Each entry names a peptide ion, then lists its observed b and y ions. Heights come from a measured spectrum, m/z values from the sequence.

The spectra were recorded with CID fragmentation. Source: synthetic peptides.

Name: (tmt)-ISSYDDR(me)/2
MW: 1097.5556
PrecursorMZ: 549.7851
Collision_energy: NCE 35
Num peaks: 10
189.135 24 y1
304.162 68 y2
343.254 6 b1
430.286 3 b2
517.318 8 b3
669.284 1 y5
680.382 3 b4
756.316 8 y6
795.409 100 b5
910.436 22 b6

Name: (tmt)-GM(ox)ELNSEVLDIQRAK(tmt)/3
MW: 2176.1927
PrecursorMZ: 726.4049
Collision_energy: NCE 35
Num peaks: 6
376.276 14 y1
422.782 100 y5^2+
447.313 14 y2
586.372 29 y8^2+
676.354 43 b4
694.409 14 y10^2+

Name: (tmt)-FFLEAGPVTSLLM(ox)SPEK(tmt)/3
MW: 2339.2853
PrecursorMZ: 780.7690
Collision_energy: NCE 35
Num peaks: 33
301.689 2 y3^2+
345.205 2 y4^2+
376.276 20 y1
377.239 6 b1
418.723 1 y5^2+
475.265 7 y6^2+
505.318 8 y2
524.307 2 b2
531.807 7 y7^2+
575.323 3 y8^2+
602.371 100 y3
625.847 6 y9^2+
637.391 7 b3
675.381 3 y10^2+
689.403 72 y4
723.907 7 y11^2+
752.418 19 y12^2+
766.434 20 b4
836.439 45 y5
837.471 28 b5
852.458 2 y14^2+
894.492 16 b6
949.523 25 y6
982.534 2 y16^2+
991.545 2 b7
1062.607 6 y7
1090.613 21 b8
1149.639 2 y8
1191.661 15 b9
1250.686 1 y9
1278.693 3 b10
1391.777 10 b11
1504.861 6 b12

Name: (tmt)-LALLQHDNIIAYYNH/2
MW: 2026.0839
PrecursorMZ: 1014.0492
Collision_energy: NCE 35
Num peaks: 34
343.254 7 b1
414.291 13 b2
433.183 11 y3
510.806 10 b7^2+
527.375 21 b3
567.827 40 b8^2+
596.246 19 y4
624.369 47 b9^2+
640.460 23 b4
667.283 35 y5
680.911 50 b10^2+
716.430 100 b11^2+
768.518 36 b5
780.367 15 y6
797.961 52 b12^2+
842.926 2 y14^2+
879.493 17 b13^2+
893.452 4 y7
905.577 16 b6
936.514 70 b14^2+
1020.604 24 b7
1122.521 8 y9
1134.647 15 b8
1247.731 40 b9
1259.580 14 y10
1360.815 54 b10
1387.639 4 y11
1431.852 41 b11
1500.723 6 y12
1594.915 28 b12
1613.807 3 y13
1684.844 4 y14
1757.979 14 b13
1872.022 8 b14

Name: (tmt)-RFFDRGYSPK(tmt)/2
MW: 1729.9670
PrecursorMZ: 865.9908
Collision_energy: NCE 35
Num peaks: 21
376.276 10 y1
386.271 5 b1
468.777 2 y6^2+
473.328 16 y2
476.272 4 b5^2+
533.340 2 b2
560.361 3 y3
673.359 2 y9^2+
678.357 10 b9^2+
680.408 5 b3
723.424 7 y4
780.445 17 y5
795.435 100 b4
936.546 97 y6
951.536 6 b5
1051.573 4 y7
1171.621 4 b7
1198.642 1 y8
1258.653 3 b8
1345.710 8 y9
1355.706 3 b9

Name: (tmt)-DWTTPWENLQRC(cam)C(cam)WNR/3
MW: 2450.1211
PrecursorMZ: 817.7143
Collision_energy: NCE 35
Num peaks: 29
289.162 2 y2
345.197 19 b1
475.241 4 y3
476.205 3 y6^2+
531.276 9 b2
540.235 2 y7^2+
596.777 2 y8^2+
632.324 14 b3
635.272 6 y4
653.798 63 y9^2+
718.320 3 y10^2+
733.372 47 b4
795.302 24 y5
828.920 4 b11^2+
830.425 3 b5
859.886 23 y12^2+
908.936 3 b12^2+
910.409 11 y13^2+
960.933 19 y14^2+
988.951 11 b13^2+
1016.504 10 b6
1053.973 100 y15^2+
1081.990 6 b14^2+
1139.012 25 b15^2+
1145.547 20 b7
1259.589 6 b8
1306.589 2 y9
1372.673 2 b9
1500.732 1 b10

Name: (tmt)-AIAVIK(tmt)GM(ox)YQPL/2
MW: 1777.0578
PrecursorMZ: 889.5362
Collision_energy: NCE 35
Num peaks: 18
301.207 3 b1
357.213 1 y3
414.291 6 b2
485.328 7 b3
520.277 1 y4
527.873 5 b6^2+
556.384 5 b7^2+
584.397 9 b4
597.841 4 y8^2+
629.901 5 b8^2+
667.312 5 y5
682.894 2 y10^2+
697.481 10 b5
711.433 14 b9^2+
724.333 11 y6
739.436 3 y11^2+
775.462 100 b10^2+
823.989 13 b11^2+

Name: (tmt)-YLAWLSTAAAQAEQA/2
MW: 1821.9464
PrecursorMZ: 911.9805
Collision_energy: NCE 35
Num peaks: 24
393.234 4 b1
418.193 9 y4
506.318 9 b2
546.252 17 y5
577.355 17 b3
617.289 26 y6
688.326 22 y7
759.363 22 y8
763.434 43 b4
860.411 22 y9
876.518 100 b5
947.443 22 y10
963.550 13 b6
1060.527 22 y11
1064.598 17 b7
1135.635 30 b8
1206.672 48 b9
1246.606 9 y12
1277.709 39 b10
1317.643 4 y13
1405.768 35 b11
1430.727 4 y14
1476.805 9 b12
1605.847 9 b13

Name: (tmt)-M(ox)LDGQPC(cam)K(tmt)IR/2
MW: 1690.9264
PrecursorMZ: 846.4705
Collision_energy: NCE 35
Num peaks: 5
544.316 50 y7^2+
605.317 50 b3
759.415 12 b9^2+
902.544 12 y5
1087.624 100 y7

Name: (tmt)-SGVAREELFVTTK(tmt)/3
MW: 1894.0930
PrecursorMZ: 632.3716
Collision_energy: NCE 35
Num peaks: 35
289.689 2 y3^2+
317.202 3 b1
350.719 18 b5^2+
374.224 3 b2
376.276 60 y1
415.240 16 b6^2+
469.300 3 y6^2+
473.292 16 b3
477.323 44 y2
479.761 79 b7^2+
533.821 3 y7^2+
536.303 31 b8^2+
544.329 21 b4
578.371 100 y3
598.342 11 y8^2+
609.838 79 b9^2+
659.372 65 b10^2+
676.393 8 y9^2+
677.440 55 y4
700.430 11 b5
709.896 27 b11^2+
711.911 13 y10^2+
760.420 19 b12^2+
761.446 16 y11^2+
789.956 39 y12^2+
824.508 31 y5
829.473 3 b6
937.592 27 y6
958.516 3 b7
1066.635 6 y7
1071.600 5 b8
1195.677 6 y8
1218.668 5 b9
1317.736 5 b10
1418.784 2 b11

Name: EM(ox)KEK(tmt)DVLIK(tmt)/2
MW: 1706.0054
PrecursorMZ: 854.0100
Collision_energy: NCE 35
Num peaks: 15
376.276 38 y1
489.360 15 y2
553.292 1 b7^2+
587.402 6 y6^2+
602.444 2 y3
609.834 1 b8^2+
651.924 4 y7^2+
666.376 2 b9^2+
701.512 100 y4
789.489 1 y9^2+
816.539 2 y5
891.481 1 b5
1006.508 71 b6
1218.660 9 b8
1331.744 12 b9

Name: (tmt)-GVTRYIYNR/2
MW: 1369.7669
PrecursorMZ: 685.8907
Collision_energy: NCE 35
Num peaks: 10
386.260 12 b2
452.225 12 y3
460.282 12 b6^2+
542.799 12 y8^2+
565.309 25 y4
598.835 62 b8^2+
643.409 75 b4
728.373 38 y5
919.556 12 b6
1196.662 100 b8

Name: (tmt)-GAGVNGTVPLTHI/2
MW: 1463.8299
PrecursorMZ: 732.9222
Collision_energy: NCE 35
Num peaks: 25
269.161 14 y2
358.229 1 b2
370.208 11 y3
415.250 2 b3
483.293 2 y4
514.319 5 b4
525.801 1 y10^2+
554.311 1 y11^2+
580.345 64 y5
589.830 3 y12^2+
628.362 6 b5
667.375 17 b12^2+
679.414 6 y6
685.383 27 b6
780.461 2 y7
786.431 16 b7
837.483 3 y8
885.499 100 b8
951.526 2 y9
982.552 1 b9
1050.594 3 y10
1095.636 18 b10
1107.616 1 y11
1178.653 8 y12
1196.684 23 b11